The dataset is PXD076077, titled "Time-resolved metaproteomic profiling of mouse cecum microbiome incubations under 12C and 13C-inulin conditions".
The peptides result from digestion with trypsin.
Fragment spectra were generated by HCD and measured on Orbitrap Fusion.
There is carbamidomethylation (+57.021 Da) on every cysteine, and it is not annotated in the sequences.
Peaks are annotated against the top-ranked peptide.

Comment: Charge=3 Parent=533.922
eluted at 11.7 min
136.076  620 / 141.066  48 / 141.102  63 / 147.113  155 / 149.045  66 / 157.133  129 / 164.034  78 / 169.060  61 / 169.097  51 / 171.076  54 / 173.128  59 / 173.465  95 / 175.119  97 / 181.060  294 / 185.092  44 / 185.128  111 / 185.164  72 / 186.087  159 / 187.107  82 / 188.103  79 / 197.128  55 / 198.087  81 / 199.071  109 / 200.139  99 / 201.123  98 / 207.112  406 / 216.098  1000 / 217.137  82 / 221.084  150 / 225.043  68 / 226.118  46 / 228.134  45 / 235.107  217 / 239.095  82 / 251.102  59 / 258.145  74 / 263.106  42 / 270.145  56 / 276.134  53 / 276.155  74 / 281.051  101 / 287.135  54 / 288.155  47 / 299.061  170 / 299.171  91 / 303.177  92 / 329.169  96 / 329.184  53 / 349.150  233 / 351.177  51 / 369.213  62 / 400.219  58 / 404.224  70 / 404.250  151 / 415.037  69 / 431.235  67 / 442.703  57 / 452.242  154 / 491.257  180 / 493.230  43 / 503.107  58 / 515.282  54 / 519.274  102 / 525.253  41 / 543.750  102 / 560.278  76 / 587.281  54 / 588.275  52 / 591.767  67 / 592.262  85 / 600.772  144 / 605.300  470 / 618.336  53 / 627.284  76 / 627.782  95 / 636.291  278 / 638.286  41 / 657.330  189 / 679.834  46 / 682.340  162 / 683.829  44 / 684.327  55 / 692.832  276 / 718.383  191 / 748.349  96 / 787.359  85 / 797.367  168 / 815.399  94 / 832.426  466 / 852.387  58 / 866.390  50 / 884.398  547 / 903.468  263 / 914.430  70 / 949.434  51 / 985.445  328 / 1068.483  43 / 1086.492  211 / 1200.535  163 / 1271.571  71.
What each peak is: [(147.113, "y1"), (276.155, "y2"), (404.250, "y3"), (519.274, "y4"), (682.340, "y5"), (797.367, "y6"), (884.398, "y7"), (442.703, "y7²⁺"), (985.445, "y8"), (493.230, "y8²⁺"), (1086.492, "y9"), (543.750, "y9²⁺"), (1200.535, "y10"), (600.772, "y10²⁺"), (1271.571, "y11"), (636.291, "y11²⁺"), (692.832, "y12²⁺"), (216.098, "b2"), (329.184, "b3"), (400.219, "b4"), (258.145, "y2-H2O"), (866.390, "y7-H2O"), (1068.483, "y9-H2O"), (591.767, "y10-H2O²⁺"), (592.262, "y10-NH3²⁺"), (627.284, "y11-H2O²⁺"), (627.782, "y11-NH3²⁺"), (683.829, "y12-H2O²⁺"), (748.349, "y13-NH3²⁺"), (198.087, "b2-H2O"), (199.071, "b2-NH3"), (188.103, "a2"), (157.133, "internal IA-CO"), (185.128, "internal IA"), (186.087, "internal AN"), (287.135, "internal ANT"), (299.171, "internal IAN"), (136.076, "imm Y"), (684.327, "y12-H2O²⁺ iso1")]
Match: SQIANTTSDYDKEK
Reliability: high
Elemental formula: C66H106N18O28; Calculated monoisotopic mass: 1598.7424 Da; Backbone bonds with an ion: 12 of 13; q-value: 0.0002; Residues the ladder does not order: S1-Q2